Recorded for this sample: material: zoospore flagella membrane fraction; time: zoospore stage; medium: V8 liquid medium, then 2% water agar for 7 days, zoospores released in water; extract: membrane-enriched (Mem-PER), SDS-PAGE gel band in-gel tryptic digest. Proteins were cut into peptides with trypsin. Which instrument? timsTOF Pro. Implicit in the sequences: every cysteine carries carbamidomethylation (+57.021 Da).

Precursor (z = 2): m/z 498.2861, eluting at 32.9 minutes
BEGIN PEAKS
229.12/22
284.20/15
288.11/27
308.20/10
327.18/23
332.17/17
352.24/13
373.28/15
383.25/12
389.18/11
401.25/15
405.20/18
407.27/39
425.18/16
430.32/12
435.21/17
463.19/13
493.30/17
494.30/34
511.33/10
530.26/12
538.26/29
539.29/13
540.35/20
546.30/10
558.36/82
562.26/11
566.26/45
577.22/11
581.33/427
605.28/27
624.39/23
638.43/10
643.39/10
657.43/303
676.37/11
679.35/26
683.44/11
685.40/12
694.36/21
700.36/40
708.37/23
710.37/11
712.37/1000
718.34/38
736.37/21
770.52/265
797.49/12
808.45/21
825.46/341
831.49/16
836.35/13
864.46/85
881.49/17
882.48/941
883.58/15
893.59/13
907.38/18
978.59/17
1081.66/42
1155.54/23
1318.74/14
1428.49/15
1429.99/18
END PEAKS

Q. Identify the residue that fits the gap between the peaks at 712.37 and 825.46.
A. The interval measures 113.09 and matches leucine or isoleucine (L/I), residue mass 113.08.

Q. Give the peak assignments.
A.
| m/z | ion |
|---|---|
| 407.27 | y_3 +FLK |
| 494.30 | y_4 +S |
| 581.33 | y_5 +S |
| 712.37 | y_6 +M |
| 825.46 | y_7 +I |
| 882.48 | y_8 +G |
| 284.20 | b_3 +LGI |
| 736.37 | b_7 |
| 694.36 | y_6-H2O |
| 332.17 | internal IMS |

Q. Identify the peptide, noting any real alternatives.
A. LGIMSSFLK (confidence 0.99)

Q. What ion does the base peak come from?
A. That's y_6 at m/z 712.37, in other words the last 6 residues (MSSFLK), charge 1+.

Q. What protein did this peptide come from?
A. Dihydrolipoamide acetyltransferase component of pyruvate dehydrogenase complex (L914_02040, W2P1T4), residues 370 to 378 (not unique: other genes encoding it, 4).

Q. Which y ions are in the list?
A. y3, y4, y5, y6, y7 and y8.